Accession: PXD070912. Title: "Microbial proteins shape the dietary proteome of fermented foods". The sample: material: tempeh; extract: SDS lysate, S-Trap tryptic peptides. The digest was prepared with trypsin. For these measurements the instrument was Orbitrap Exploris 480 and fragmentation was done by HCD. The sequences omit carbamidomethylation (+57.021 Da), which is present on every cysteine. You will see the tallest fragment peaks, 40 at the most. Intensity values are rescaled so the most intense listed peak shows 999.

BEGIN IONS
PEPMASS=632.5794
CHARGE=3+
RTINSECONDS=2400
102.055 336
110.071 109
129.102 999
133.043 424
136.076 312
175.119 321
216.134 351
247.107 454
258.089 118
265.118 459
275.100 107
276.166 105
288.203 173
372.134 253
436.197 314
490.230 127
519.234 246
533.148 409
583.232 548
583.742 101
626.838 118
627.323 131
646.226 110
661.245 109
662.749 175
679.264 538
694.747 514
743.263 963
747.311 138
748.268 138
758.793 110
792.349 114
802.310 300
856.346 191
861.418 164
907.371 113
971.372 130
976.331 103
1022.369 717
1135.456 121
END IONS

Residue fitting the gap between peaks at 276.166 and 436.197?
Gap of 160.031 observed, consistent with residue mass 160.031 for cysteine (C) with carbamidomethylation.

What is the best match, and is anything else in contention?
1) EYSKPCCDLCM(ox)CTR	confident

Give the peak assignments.
y1 +R at 175.119; y2 +T at 276.166; y3 +C at 436.197; y4 +M(ox) at 583.232; y5 +C at 743.263; y5^2 at 372.134; y6 +L at 856.346; y7 +D at 971.372; y9^2 +CC at 646.226; y10^2 +P at 694.747; y11^2 +K at 758.793; y12^2 +S at 802.310; y4-CH4SO at 519.234; y5-CH4SO at 679.264; y6-CH4SO at 792.349; y7-CH4SO at 907.371; y10-CH4SO^2 at 662.749; b2-H2O at 275.100; b4-H2O at 490.230; b6-H2O at 747.311; b8-H2O at 1022.369; b9-H2O at 1135.456; a1 at 102.055; a2 at 265.118; internal SK at 216.134; internal PC at 258.089; internal PCCD at 533.148; imm. C(cam) at 133.043; imm. Y at 136.076

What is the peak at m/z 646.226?
Peak m/z 646.226 -> y9^2: the last 9 residues (CCDLCMCTR), charge 2+.

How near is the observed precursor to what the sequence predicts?
The calculated m/z comes out at 632.5786, for an error of +1.2 ppm.

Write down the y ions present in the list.
y1, y2, y3, y4, y5, y6, y7, y9, y10, y11 and y12.

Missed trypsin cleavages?
Zero.